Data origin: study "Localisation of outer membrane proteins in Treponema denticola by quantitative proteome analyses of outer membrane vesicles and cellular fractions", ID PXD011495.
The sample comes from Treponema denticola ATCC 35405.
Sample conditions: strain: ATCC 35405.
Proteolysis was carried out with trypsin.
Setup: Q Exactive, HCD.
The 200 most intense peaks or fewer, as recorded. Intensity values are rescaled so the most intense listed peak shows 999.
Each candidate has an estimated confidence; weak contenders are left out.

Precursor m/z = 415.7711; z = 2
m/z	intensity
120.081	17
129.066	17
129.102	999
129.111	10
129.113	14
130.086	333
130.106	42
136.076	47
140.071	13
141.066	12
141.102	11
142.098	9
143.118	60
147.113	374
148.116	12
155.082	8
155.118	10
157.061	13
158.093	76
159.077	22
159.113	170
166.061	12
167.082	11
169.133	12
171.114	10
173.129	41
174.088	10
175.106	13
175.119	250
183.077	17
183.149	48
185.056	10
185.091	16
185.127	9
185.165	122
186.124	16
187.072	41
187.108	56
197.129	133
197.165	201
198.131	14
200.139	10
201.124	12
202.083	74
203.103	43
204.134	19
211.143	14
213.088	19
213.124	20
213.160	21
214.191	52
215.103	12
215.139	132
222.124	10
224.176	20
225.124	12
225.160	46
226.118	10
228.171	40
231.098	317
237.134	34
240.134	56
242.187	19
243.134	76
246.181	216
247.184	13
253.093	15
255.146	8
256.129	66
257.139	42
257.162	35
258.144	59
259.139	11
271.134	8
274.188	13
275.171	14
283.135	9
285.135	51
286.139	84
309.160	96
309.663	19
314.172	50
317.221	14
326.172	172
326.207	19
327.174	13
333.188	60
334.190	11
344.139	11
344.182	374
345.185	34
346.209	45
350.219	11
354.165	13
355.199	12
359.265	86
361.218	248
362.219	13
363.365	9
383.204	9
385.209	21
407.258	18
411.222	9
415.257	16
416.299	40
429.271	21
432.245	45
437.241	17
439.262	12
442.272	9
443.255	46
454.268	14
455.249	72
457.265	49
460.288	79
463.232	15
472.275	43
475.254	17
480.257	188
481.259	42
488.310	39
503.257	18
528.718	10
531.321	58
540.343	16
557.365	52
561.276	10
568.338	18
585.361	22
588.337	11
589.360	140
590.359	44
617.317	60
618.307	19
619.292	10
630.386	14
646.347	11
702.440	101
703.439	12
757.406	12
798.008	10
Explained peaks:
147.113: y1
246.181: y2
359.265: y3
488.310: y4
589.360: y5
702.440: y6
242.187: b2
472.275: b4
585.361: b5
129.102: y1-H2O
130.086: y1-NH3
228.171: y2-H2O
224.176: b2-H2O
225.160: b2-NH3
326.207: b3-NH3
454.268: b4-H2O
455.249: b4-NH3
568.338: b5-NH3
214.191: a2
557.365: a5
407.258: precursor-NH3 2+
326.172: int(ITE-H2O)
344.182: int(ITE)
457.265: int(ITEI)
148.116: y1 13C
247.184: y2 13C
327.174: int(ITE-H2O) 13C
345.185: int(ITE) 13C
590.359: y5 13C
703.439: y6 13C
Possible identities:
1. KITEIVK	high
Chemical formula: C38H71N9O11
Monoisotopic mass: 829.5273 Da
Precursor mass error: +0.4 ppm
Matched intensity: 44%
Bonds covered: 6 of 6
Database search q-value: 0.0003
Source protein: Histidine ammonia-lyase (hutH, Q73Q56)
Location: 427-433
Taxon: Treponema denticola
Probable co-eluting peptide: IVHFGTR (2+), giving y1 175.119, b2 213.160, y3 333.188, b3 350.219, y4 480.257, y5 617.317